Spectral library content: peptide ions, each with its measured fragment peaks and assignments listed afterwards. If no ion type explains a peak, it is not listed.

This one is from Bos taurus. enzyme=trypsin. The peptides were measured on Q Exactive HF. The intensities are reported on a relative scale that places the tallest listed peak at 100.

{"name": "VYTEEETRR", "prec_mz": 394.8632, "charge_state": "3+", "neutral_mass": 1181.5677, "moz": [84.045,102.055,112.087,136.076,158.092,175.119,203.103,216.637,231.096,235.144,263.139,281.159,345.680,410.201,432.266,451.719,460.725,533.251,542.256,673.328], "height": [7,3,5,62,3,29,5,7,6,36,4,5,12,9,3,3,100,25,75,6], "ann": ["E-H2O immonium","E immonium","R-NH3 immonium","Y immonium","y1-NH3","y1","internal TE-CO","y3 2+","internal TE","a2","b2","y4 2+","y5 2+","y6 2+","y3","y7-H2O 2+","y7 2+","y8-H2O 2+","y8 2+","y5-NH3"]}
Conf.: 0.99

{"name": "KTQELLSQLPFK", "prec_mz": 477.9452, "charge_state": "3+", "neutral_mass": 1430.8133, "moz": [120.081,129.102,147.113,216.099,245.128,391.232,487.253,504.318,600.333,719.408], "height": [31,43,27,24,29,100,57,36,95,96], "ann": ["F immonium","y1-H2O","y1","internal SQ","internal PF","y3","b4","y4","b5","y6"]}
Conf.: 0.99